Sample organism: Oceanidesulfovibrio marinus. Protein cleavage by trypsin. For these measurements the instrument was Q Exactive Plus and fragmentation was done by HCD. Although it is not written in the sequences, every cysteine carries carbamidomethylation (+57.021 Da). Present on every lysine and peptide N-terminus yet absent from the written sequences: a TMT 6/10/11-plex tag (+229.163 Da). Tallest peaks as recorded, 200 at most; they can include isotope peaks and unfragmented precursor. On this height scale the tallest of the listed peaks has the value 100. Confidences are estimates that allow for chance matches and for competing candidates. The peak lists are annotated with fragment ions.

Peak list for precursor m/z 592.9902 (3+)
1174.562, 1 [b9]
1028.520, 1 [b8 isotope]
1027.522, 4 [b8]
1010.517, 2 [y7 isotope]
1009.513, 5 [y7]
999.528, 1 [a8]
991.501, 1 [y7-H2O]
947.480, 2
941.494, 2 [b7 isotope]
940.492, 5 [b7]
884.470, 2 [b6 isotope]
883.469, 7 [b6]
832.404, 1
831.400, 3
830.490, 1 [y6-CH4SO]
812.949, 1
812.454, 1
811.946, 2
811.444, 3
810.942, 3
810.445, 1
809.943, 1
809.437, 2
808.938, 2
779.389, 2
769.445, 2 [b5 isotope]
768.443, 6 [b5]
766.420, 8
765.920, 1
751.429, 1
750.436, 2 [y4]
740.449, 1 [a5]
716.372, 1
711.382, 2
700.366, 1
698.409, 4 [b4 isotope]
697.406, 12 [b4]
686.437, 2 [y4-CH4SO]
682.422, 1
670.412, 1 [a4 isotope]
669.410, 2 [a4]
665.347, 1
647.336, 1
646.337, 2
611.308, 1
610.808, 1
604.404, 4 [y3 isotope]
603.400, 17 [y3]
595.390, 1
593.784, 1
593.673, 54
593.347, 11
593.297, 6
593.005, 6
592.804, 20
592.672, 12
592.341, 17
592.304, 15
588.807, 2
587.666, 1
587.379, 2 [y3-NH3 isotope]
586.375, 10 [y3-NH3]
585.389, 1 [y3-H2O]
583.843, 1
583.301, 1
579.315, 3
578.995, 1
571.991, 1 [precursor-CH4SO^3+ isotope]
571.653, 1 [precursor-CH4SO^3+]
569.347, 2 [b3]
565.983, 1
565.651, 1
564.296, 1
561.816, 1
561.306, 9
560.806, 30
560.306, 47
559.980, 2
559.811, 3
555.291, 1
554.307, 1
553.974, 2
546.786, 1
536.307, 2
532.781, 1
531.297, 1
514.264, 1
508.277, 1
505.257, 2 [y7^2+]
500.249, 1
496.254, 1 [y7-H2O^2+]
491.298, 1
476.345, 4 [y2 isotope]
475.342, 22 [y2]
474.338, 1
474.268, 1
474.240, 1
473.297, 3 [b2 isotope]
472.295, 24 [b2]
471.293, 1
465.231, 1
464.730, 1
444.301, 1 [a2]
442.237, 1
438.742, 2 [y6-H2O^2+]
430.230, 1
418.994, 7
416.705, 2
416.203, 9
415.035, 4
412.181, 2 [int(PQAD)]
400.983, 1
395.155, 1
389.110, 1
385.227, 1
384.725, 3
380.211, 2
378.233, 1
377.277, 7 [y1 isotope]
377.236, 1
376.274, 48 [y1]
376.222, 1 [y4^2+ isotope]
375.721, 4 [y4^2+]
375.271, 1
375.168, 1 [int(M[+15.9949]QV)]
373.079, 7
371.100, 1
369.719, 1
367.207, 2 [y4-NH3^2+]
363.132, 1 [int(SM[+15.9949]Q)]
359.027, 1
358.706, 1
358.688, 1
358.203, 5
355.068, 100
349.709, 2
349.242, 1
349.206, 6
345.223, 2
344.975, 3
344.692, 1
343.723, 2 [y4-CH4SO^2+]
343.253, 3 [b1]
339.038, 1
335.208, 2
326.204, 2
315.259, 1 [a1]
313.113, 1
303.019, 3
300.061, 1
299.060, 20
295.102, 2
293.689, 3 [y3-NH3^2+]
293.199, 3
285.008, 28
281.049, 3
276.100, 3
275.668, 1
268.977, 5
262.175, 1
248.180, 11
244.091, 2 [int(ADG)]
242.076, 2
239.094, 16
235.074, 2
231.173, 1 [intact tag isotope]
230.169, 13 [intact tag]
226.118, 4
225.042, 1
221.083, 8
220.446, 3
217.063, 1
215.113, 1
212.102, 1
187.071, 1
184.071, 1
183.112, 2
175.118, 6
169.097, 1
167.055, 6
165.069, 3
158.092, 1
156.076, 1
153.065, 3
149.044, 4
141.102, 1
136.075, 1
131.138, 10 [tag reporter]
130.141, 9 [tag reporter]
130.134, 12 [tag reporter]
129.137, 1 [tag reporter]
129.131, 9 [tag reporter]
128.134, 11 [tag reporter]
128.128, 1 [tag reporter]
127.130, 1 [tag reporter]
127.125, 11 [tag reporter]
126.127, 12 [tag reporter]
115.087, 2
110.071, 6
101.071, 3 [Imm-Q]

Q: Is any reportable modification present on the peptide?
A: Yes. On the peptide: oxidation on M9.

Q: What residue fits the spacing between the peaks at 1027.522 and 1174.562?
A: That is a gap of 147.040, so it matches methionine (M) with oxidation (residue mass 147.035).

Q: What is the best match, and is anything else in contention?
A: LEPQADGSM[+15.9949]QVK
Estimated confidence: confident, 99%